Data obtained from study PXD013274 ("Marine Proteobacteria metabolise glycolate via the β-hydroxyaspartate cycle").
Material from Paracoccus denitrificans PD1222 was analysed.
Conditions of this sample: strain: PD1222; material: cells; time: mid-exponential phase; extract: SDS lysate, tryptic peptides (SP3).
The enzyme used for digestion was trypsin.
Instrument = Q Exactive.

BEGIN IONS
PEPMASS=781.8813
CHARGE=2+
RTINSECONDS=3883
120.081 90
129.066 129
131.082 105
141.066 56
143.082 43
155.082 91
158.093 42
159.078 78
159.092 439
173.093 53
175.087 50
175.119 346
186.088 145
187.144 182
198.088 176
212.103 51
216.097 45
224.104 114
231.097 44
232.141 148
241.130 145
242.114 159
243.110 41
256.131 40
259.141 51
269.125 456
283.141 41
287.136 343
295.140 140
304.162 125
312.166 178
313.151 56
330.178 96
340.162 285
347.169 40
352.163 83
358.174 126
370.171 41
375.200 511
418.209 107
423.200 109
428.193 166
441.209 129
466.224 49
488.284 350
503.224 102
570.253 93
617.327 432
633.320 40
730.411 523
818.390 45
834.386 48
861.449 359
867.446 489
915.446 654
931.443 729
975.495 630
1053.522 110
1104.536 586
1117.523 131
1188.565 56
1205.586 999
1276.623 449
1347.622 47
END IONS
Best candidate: AGGTATENMLEIAER
Assignment confidence: near certain
Modifications: none; Chemical formula: C63H107N19O25S; Calculated mass: 1561.7406 Da; Mass error: +4.7 ppm; Share of listed intensity explained: 62%; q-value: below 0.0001; Source protein: Methionine synthase (Pden_1935, A1B3D4); Protein positions: 639-653
Interpreted peaks: 129.066 b2, 131.082 internal GT-CO, 141.066 internal GT-H2O, 155.082 internal TA-H2O, 158.093 a3, 159.078 internal GT, 173.093 internal TA, 175.119 y1, 186.088 b3, 198.088 internal GGT-H2O, 216.097 internal GGT, 231.097 internal TE, 259.141 a4, 269.125 b4-H2O, 287.136 b4, 304.162 y2, 330.178 a5, 340.162 b5-H2O, 358.174 b5, 375.200 y3, 441.209 b6-H2O, 488.284 y4, 570.253 b7-H2O, 617.327 y5, 730.411 y6, 861.449 y7, 975.495 y8, 1104.536 y9, 1188.565 b12, 1205.586 y10, 1276.623 y11